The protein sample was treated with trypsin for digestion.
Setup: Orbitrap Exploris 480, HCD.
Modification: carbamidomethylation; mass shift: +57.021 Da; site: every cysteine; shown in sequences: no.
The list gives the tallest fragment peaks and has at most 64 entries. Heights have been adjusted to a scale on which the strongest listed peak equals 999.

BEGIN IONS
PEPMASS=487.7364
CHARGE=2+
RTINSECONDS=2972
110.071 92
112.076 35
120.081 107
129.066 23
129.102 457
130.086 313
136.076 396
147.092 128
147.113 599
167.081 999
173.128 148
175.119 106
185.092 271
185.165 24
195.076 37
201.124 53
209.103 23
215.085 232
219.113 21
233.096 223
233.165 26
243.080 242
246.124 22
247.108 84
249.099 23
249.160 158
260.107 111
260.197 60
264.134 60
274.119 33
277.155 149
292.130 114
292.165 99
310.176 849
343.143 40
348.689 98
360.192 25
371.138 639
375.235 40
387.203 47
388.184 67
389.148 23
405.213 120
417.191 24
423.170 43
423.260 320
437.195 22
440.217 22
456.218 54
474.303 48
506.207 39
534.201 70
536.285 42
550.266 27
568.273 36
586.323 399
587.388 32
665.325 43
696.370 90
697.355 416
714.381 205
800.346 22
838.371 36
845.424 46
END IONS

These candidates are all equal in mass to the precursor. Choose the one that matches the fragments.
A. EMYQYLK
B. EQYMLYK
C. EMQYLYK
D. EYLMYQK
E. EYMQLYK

It's C: EMQYLYK. Series b and y, matched ions: 5 for A, 4 for B, 7 for C, 2 for D and 4 for E.

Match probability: 99%
Annotation:
- 129.102: y1-H2O
- 130.086: y1-NH3
- 136.076: Y immonium
- 147.113: y1
- 233.096: a2
- 243.080: b2-H2O
- 249.160: int(YL-CO)
- 260.107: int(MQ)
- 264.134: int(QY-CO)
- 277.155: int(YL)
- 292.130: int(QY)
- 292.165: y2-H2O
- 310.176: y2
- 371.138: b3-H2O
- 389.148: b3
- 405.213: int(QYL)
- 423.170: int(MQY)
- 423.260: y3
- 440.217: int(YLY)
- 534.201: b4-H2O
- 568.273: int(QYLY)
- 586.323: y4
- 697.355: y5-NH3
- 714.381: y5
- 845.424: y6